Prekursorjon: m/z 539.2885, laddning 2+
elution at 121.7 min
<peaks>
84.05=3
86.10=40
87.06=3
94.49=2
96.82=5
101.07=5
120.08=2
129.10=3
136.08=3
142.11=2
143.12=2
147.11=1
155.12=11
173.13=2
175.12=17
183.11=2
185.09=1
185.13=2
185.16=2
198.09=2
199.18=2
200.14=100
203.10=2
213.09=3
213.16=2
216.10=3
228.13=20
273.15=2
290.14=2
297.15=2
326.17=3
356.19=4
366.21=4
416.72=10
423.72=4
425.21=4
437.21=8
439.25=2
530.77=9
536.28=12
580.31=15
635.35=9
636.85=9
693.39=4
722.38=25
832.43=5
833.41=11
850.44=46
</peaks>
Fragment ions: 175.12 (y1); 290.14 (y2); 437.21 (y3); 536.28 (y4); 635.35 (y5); 722.38 (y6); 850.44 (y7); 228.13 (b2); 356.19 (b3); 832.43 (y7-H2O); 833.41 (y7-NH3); 416.72 (y7-H2O++); 425.21 (b4-H2O); 87.06 (a1); 200.14 (a2); 530.77 (precursor-NH3++); 198.09 (int(QS-H2O)); 216.10 (int(QS)); 84.05 (Imm-Q-NH3); 86.10 (Imm-L/I); 101.07 (Imm-Q); 120.08 (Imm-F)
First choice: [Carbamidomethyl]-GIQSVVFDR (confidence 60%)

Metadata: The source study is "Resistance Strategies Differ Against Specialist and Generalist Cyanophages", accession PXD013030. Conditions of this sample: organism: Synechococcus; treatment: cyanophage infection. The sample was digested using trypsin. The instrument in this experiment was Q Exactive; ions were fragmented by HCD.